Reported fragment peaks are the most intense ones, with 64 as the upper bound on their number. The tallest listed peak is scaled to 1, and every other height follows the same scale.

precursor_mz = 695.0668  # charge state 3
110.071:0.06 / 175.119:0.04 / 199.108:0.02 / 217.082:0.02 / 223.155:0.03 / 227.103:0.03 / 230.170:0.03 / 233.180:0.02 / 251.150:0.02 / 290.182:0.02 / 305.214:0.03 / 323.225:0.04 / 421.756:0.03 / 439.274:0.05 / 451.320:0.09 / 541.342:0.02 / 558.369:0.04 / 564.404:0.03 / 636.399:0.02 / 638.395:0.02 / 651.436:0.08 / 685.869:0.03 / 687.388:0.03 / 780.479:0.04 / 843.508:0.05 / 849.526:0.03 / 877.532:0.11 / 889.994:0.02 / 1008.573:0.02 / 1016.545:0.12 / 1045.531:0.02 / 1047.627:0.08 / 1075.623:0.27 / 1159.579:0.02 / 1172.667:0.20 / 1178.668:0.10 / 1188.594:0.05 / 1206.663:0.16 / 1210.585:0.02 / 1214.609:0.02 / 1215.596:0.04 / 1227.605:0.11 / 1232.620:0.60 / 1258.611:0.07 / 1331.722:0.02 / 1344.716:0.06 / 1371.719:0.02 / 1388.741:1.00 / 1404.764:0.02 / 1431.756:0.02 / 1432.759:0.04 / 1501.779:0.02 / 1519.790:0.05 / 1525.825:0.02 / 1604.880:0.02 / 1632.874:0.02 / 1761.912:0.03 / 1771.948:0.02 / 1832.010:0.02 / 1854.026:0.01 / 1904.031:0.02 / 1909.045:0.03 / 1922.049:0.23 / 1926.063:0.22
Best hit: [+304.2071]-PRPPPPEMPESLK[+304.2071]
Conf.: 99%
Mods: a TMTpro tag on the N-terminus and a TMTpro tag on K13
Elemental formula: C82[13C]14H157N19[15N]4O25S
Calculated monoisotopic mass: 2082.1793 Da
Explained intensity: 29%
Protein match: Solute carrier family 25 member 3 (Slc25a3, P16036)
Specificity: one end was not made by the enzyme
Peak assignments: y1+ (451.320) | y2+ (564.404) | y3+ (651.436) | y4+ (780.479) | y5+ (877.532) | y5++ (439.274) | y6+ (1008.573) | y9+ (1331.722) | y11+ (1525.825) | b2+ (558.369) | b5+ (849.526) | b7+ (1075.623) | b8+ (1206.663) | b10+ (1432.759) | b11+ (1519.790) | b12+ (1632.874) | b2-NH3+ (541.342) | b3-NH3+ (638.395) | b11-H2O+ (1501.779) | a7+ (1047.627) | a8+ (1178.668) | a10+ (1404.764) | a12+ (1604.880) | intact tag (305.214)

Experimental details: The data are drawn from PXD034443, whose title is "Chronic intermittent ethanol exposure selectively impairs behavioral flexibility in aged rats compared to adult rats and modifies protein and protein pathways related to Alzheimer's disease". The sample was prepared from Rattus norvegicus. Cleaved with trypsin. Mass spectrometer used: Q Exactive HF.